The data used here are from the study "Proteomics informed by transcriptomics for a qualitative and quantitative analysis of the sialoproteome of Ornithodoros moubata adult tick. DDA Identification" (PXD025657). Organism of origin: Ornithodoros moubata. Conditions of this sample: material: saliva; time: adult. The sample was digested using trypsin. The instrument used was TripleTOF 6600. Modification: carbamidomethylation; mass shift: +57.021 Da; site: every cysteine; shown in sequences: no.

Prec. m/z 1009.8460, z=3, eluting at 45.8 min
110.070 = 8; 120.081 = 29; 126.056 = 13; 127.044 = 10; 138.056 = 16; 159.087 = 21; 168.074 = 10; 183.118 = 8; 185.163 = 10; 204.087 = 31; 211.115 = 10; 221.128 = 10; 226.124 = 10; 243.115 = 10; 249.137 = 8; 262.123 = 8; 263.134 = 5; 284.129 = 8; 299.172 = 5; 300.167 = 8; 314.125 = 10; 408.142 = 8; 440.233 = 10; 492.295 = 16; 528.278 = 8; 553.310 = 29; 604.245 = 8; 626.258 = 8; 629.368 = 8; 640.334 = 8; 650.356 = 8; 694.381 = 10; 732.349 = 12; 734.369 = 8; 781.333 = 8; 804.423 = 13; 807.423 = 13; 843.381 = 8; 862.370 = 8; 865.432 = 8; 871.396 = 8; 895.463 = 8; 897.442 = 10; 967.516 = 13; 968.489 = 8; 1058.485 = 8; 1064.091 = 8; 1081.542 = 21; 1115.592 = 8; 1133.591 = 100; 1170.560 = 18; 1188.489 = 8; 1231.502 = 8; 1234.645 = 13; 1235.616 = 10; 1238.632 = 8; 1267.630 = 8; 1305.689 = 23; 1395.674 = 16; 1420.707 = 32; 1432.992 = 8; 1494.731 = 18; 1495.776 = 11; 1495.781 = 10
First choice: ARPDLPPGYGGWQVIDATPQTISDGLFR (99%)
PTMs: none; Chemical formula: C137H207N37O41; Calculated mass: 3026.5250 Da; Error: -2.9 ppm; Cleavages seen: 15 of 27; From protein: Keratinocyte transglutaminase (A0A1Z5LCJ1); Position in protein: 2-29; Order taken from the database: A1-D4, P7-G8, P19-T21, I22-D24, G25-R28
Fragment annotation: 492.30 y(4) | 807.42 y(7) | 1133.59 y(10) | 1234.65 y(11) | 1305.69 y(12) | 1420.71 y(13) | 440.23 b(4) | 553.31 b(5) | 650.36 b(6) | 804.42 b(8) | 967.52 b(9) | 1081.54 b(11) | 1267.63 b(12) | 1395.67 b(13) | 1494.73 b(14) | 897.44 b(17)(2+) | 1115.59 y(10)-H2O | 211.12 b(2)-NH3 | 120.08 imm F